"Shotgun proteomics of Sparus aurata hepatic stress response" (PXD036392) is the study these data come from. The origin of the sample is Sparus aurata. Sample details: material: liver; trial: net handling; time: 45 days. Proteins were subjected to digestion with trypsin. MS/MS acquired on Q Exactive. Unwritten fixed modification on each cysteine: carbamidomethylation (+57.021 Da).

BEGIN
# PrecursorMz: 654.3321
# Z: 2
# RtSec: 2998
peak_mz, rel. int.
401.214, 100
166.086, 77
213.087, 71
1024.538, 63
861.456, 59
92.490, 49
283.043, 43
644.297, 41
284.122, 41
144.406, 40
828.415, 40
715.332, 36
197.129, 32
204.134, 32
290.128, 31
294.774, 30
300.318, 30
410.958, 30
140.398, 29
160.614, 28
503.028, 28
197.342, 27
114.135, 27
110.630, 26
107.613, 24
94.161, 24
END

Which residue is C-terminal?
The residue is arginine (R).

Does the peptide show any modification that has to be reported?
No, none to report.

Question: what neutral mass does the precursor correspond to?
Take the m/z, subtract 1.00728, multiply what remains by 2, and you get 1306.650 Da.

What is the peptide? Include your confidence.
PDAPVLAAGDPER - very high, 99%

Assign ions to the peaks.
b2 (213.087), b3 (284.122), y3 (401.214), y6 (644.297), y7 (715.332), y8 (828.415), y10 (1024.538)